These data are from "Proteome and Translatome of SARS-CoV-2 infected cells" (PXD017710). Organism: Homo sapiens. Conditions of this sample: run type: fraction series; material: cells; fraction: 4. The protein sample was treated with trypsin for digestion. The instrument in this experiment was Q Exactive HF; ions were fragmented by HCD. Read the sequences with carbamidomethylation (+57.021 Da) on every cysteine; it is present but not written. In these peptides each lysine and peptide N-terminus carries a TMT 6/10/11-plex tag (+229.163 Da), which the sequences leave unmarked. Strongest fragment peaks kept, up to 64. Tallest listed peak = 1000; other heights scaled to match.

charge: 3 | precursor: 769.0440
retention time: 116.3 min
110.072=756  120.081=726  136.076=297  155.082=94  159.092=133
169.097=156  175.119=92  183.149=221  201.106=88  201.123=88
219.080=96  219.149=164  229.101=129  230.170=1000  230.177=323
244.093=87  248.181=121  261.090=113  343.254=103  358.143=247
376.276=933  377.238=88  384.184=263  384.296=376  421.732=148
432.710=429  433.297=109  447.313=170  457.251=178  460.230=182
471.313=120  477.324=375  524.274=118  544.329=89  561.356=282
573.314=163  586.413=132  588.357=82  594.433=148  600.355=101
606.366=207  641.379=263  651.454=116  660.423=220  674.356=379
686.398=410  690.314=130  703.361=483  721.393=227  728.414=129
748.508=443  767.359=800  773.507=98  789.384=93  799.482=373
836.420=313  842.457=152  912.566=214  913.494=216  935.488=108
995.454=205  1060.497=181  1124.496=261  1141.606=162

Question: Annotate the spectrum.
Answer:
376.276 y_1 +K
477.324 y_2 +T
606.366 y_3 +E
721.393 y_4 +D
836.420 y_5 +D
935.488 y_6 +V
377.238 b_1 +F
524.274 b_2 +M[Oxidation]
767.359 b_4 +QD
995.454 b_6 +PM
1124.496 b_7 +E
588.357 y_3-H2O
703.361 b_4-CH4SO
1060.497 b_7-CH4SO
358.143 int(PME)
120.081 imm F
230.170 whole tag

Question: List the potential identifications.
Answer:
1. FM[Oxidation]QDPMEVFVDDETK - 99%

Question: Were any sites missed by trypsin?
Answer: Zero missed sites.

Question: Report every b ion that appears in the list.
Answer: b1, b2, b4, b6 and b7.